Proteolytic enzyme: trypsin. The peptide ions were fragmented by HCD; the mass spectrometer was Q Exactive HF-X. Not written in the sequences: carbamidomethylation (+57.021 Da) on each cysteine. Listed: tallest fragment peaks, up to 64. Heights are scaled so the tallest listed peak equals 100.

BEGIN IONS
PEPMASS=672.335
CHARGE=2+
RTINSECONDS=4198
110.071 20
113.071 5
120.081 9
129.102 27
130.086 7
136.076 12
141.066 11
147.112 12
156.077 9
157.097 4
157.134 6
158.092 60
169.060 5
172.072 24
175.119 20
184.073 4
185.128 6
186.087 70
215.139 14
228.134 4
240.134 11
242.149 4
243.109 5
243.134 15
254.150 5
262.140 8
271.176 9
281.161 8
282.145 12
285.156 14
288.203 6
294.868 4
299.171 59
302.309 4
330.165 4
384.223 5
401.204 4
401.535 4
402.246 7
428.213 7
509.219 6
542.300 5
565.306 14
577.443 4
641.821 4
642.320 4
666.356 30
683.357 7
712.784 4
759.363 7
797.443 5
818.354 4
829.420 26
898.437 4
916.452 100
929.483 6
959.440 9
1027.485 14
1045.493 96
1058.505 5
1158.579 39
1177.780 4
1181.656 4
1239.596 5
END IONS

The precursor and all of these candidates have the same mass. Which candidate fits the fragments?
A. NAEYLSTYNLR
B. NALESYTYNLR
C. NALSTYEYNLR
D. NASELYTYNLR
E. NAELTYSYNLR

The answer is B, NALESYTYNLR. Counting the matched b and y ions gives 7 for A, 12 for B, 8 for C, 8 for D and 8 for E.

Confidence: 99%
Explained peaks: imm(Y) at 136.08, internal AL-CO at 157.13, a2 at 158.09, b2-NH3 at 169.06, y1 at 175.12, internal AL at 185.13, b2 at 186.09, internal LE-CO at 215.14, internal NL at 228.13, internal LE at 243.13, a3 at 271.18, b3-H2O at 281.16, b3-NH3 at 282.15, y2 at 288.20, b3 at 299.17, internal LES at 330.17, internal ALES at 401.20, y3 at 402.25, b4 at 428.21, y4 at 565.31, y5 at 666.36, y6 at 829.42, y7-H2O at 898.44, y7 at 916.45, y8-H2O at 1027.49, y8 at 1045.49, y9 at 1158.58